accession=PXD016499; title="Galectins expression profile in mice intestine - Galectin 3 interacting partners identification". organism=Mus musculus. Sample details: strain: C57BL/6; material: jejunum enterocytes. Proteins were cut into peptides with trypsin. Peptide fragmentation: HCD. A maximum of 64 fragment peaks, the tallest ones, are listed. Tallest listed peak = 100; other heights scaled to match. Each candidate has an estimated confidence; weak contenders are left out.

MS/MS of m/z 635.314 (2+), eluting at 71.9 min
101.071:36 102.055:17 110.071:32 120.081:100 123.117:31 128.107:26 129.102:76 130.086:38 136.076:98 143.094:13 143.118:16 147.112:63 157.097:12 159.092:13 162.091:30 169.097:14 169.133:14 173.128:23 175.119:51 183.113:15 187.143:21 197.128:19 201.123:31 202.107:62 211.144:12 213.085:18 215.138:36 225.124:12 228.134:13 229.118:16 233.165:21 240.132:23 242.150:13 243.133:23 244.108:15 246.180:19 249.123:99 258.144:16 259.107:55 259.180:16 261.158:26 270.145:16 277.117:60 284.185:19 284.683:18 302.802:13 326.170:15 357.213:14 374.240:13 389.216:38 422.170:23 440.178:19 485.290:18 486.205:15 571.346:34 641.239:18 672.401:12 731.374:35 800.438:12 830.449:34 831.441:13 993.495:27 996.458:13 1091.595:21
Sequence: [Delta:H(2)C(2)]-YSYVC[Carbamidomethyl]PDLVK
Est. probability: 0.85
Cleavages seen: 6 of 9 | Stretches of unproven order: Y1-S2, P6-L8
Identified fragments: [(129.102, "y1-H2O"), (130.086, "y1-NH3"), (136.076, "imm Y"), (147.112, "y1"), (162.091, "a1"), (246.180, "y2"), (249.123, "a2"), (259.107, "b2-H2O"), (277.117, "b2"), (326.170, "PDL internal"), (422.170, "b3-H2O"), (440.178, "b3"), (571.346, "y5"), (731.374, "y6"), (830.449, "y7"), (993.495, "y8")]